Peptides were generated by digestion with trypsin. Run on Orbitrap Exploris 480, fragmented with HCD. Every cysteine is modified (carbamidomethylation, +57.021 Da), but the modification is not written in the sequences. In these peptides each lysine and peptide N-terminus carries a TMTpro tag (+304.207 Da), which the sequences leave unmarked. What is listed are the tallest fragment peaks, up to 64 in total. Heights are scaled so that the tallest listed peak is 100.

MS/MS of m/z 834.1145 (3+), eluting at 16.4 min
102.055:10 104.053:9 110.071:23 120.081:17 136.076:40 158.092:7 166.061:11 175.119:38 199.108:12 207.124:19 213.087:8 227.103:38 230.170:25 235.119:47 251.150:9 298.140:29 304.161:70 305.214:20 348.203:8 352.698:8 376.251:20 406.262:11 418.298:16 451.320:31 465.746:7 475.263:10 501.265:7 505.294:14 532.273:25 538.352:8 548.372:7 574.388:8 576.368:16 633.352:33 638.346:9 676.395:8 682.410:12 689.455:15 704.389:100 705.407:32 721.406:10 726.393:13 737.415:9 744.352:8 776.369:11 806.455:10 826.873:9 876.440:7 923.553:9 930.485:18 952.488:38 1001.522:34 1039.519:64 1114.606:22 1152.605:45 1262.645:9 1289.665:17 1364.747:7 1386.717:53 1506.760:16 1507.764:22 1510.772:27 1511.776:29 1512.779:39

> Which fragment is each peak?
175.119 y1+
726.393 y6+
952.488 y8+
1039.519 y9+
1152.605 y10+
1289.665 y11+
1386.717 y12+
376.251 b1+
505.294 b2+
633.352 b3+
704.389 b4+
930.485 b6+
1001.522 b7+
1114.606 b8+
158.092 y1-NH3+
676.395 a4+
199.108 int. PE-CO
207.124 int. PH-CO
227.103 int. PE
235.119 int. PH
251.150 int. HL
298.140 int. APE
348.203 int. LPH
102.055 immonium E
110.071 immonium H
120.081 immonium F
136.076 immonium Y
305.214 cleaved tag

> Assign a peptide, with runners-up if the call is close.
AEQAPEALPHLSPEALGYFR
Posterior probability: 0.90

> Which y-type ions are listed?
y1, y6, y8, y9, y10, y11 and y12.